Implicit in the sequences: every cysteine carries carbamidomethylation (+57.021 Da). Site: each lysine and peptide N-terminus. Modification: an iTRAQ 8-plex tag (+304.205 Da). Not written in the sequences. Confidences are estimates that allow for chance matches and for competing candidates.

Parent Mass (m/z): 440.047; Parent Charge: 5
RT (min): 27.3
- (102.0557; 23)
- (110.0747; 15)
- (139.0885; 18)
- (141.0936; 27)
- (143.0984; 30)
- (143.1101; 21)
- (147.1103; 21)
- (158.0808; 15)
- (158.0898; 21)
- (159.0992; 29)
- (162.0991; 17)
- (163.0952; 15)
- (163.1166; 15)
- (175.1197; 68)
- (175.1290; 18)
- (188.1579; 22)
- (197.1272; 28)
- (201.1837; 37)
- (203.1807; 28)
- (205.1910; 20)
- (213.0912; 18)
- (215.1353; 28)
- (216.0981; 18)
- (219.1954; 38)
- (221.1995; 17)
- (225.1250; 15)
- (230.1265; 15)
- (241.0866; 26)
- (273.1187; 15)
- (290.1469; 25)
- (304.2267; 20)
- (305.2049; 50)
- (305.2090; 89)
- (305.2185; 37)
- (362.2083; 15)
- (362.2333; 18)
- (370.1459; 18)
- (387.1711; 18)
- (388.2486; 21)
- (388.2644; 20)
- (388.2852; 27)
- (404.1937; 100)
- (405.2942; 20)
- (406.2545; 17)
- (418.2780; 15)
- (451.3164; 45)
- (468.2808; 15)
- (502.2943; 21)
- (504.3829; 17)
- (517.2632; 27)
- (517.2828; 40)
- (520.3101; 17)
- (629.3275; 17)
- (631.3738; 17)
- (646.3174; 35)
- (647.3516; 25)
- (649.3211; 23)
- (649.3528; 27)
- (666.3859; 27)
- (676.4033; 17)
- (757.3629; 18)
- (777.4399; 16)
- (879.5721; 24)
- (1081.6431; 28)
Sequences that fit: {"TNEKVELQELNDR": "confident, 99%"}
Modifications: only the fixed ones | Chemical formula: C79[13C]14H158N26[15N]2O32 | Explained intensity: 26% | Bonds covered: 9 of 12 | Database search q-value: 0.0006 | Observed mass: 2195.199 Da | Order taken from the database: V5-Q8
Interpreted peaks:
- (102.0557; 23) <Imm-E>
- (110.0747; 15) <n/a>
- (139.0885; 18) <n/a>
- (141.0936; 27) <n/a>
- (143.0984; 30) <n/a>
- (143.1101; 21) <n/a>
- (147.1103; 21) <n/a>
- (158.0808; 15) <n/a>
- (158.0898; 21) <y1-NH3>
- (159.0992; 29) <n/a>
- (162.0991; 17) <n/a>
- (163.0952; 15) <n/a>
- (163.1166; 15) <n/a>
- (175.1197; 68) <y1>
- (175.1290; 18) <n/a>
- (188.1579; 22) <n/a>
- (197.1272; 28) <n/a>
- (201.1837; 37) <n/a>
- (203.1807; 28) <n/a>
- (205.1910; 20) <n/a>
- (213.0912; 18) <n/a>
- (215.1353; 28) <n/a>
- (216.0981; 18) <n/a>
- (219.1954; 38) <n/a>
- (221.1995; 17) <n/a>
- (225.1250; 15) <n/a>
- (230.1265; 15) <n/a>
- (241.0866; 26) <n/a>
- (273.1187; 15) <y2-NH3>
- (290.1469; 25) <y2>
- (304.2267; 20) <n/a>
- (305.2049; 50) <n/a>
- (305.2090; 89) <n/a>
- (305.2185; 37) <n/a>
- (362.2083; 15) <n/a>
- (362.2333; 18) <n/a>
- (370.1459; 18) <n/a>
- (387.1711; 18) <n/a>
- (388.2486; 21) <n/a>
- (388.2644; 20) <n/a>
- (388.2852; 27) <n/a>
- (404.1937; 100) <y3>
- (405.2942; 20) <n/a>
- (406.2545; 17) <b1>
- (418.2780; 15) <n/a>
- (451.3164; 45) <n/a>
- (468.2808; 15) <n/a>
- (502.2943; 21) <b2-H2O>
- (504.3829; 17) <n/a>
- (517.2632; 27) <y4>
- (517.2828; 40) <n/a>
- (520.3101; 17) <b2>
- (629.3275; 17) <n/a>
- (631.3738; 17) <n/a>
- (646.3174; 35) <y5>
- (647.3516; 25) <n/a>
- (649.3211; 23) <n/a>
- (649.3528; 27) <b3>
- (666.3859; 27) <n/a>
- (676.4033; 17) <n/a>
- (757.3629; 18) <n/a>
- (777.4399; 16) <n/a>
- (879.5721; 24) <n/a>
- (1081.6431; 28) <b4>

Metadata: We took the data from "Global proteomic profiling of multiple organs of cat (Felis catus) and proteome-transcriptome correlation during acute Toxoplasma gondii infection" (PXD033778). In terms of species, the sample is from Felis catus. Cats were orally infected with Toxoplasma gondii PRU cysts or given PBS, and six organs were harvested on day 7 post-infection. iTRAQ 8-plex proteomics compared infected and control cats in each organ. The sample: time: 7 days post-infection. The peptides come from proteins digested with trypsin. Data acquired on TripleTOF 5600.